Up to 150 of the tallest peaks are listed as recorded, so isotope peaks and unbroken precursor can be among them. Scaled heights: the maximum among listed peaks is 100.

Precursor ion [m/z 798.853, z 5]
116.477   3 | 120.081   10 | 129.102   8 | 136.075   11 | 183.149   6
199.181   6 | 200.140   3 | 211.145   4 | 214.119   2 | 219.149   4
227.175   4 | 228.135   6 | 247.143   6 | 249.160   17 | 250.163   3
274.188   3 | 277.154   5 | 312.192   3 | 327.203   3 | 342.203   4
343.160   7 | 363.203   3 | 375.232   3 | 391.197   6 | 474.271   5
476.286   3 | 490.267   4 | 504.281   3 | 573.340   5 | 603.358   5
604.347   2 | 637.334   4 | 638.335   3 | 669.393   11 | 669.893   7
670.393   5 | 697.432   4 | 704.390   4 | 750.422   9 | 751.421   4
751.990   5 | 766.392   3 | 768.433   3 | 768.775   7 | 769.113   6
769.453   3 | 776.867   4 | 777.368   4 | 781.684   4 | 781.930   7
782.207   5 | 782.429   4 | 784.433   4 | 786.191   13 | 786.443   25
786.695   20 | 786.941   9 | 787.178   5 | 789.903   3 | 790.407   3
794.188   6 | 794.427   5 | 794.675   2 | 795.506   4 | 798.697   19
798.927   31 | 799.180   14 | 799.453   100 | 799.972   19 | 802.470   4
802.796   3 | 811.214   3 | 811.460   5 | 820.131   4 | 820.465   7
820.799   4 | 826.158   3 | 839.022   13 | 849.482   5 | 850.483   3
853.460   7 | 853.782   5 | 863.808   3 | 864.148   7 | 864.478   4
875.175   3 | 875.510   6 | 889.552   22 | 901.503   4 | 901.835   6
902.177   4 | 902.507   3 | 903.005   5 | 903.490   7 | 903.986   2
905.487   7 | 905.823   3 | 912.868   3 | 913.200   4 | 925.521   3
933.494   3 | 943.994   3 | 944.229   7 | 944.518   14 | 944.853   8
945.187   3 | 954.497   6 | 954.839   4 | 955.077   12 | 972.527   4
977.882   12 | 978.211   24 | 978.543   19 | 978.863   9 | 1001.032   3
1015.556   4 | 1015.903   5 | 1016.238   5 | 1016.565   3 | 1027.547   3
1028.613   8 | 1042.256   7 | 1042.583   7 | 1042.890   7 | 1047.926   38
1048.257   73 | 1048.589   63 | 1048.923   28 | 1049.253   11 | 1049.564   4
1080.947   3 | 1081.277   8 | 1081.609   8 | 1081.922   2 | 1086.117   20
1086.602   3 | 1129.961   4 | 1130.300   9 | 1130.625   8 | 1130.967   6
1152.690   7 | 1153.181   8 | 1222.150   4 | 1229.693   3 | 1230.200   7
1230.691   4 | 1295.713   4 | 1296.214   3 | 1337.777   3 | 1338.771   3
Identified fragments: 1048.257 -> y29+++ M+1; 1048.589 -> y29+++ M+2; 1047.926 -> y29+++; 1048.923 -> y29+++ M+3; 786.443 -> y7-NH3; 978.211 -> y27+++ M+1; 978.543 -> y27+++ M+2; 249.160 -> a2; 977.882 -> y27+++; 136.075 -> imm(Y); 669.393 -> y12++; 120.081 -> imm(F); 1130.300 -> y31+++ M+1; 750.422 -> b7; 1081.609 -> y30+++ M+2; 1130.625 -> y31+++ M+2; 1081.277 -> y30+++ M+1; 129.102 -> y1-H2O; 864.148 -> y23+++ M+1; 669.893 -> y12++ M+1; 820.465 -> y22+++ M+1; 1230.200 -> y22++ M+1; 1130.967 -> y31+++ M+3; 228.135 -> GGL internal; 901.835 -> y24+++ M+1; 391.197 -> b4; 849.482 -> b8; 603.358 -> b6; 277.154 -> b2; 670.393 -> y12++ M+2; 902.177 -> y24+++ M+2; 901.503 -> y24+++; 820.131 -> y22+++; 1015.556 -> y28+++; 820.799 -> y22+++ M+2; 342.203 -> LVE internal; 704.390 -> y6; 751.421 -> b7 M+1; 864.478 -> y23+++ M+2; 1129.961 -> y31+++; 1230.691 -> y22++ M+2; 327.203 -> NLV internal; 1080.947 -> y30+++; 1337.777 -> y12; 504.281 -> b5; 850.483 -> b8 M+1; 476.286 -> a5; 902.507 -> y24+++ M+3; 312.192 -> PLT internal; 250.163 -> a2 M+1; 1229.693 -> y22++; 863.808 -> y23+++; 363.203 -> a4; 1338.771 -> y12 M+1
Sequences that fit:
1. IYGGLVFVPLTGALMGEINKLSKNHPPLNLVEATQKK (confidence 90%)
Molecular formula: C183H301N47O50S | Share of listed intensity explained: 44% | Cleavages seen: 13 of 36 | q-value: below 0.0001 | Taxon: Akkermansia muciniphila | Order taken from the database: I1-Y2, T11-A13, G16-H25, P26-V31, E32-K37

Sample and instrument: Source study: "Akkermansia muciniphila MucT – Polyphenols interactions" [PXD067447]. The biological source of the sample is Akkermansia muciniphila ATCC BAA-835. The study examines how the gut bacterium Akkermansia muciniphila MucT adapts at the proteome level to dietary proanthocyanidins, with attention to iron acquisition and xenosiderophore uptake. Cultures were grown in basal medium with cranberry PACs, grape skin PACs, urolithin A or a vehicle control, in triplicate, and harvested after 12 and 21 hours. Experimental condition: strain: MucT (ATCC BAA-835); material: cells; medium: basal medium; treatment: vehicle control; time: 21 h. Cleaved with trypsin. Spectra from Orbitrap Exploris 480, fragmentation method HCD.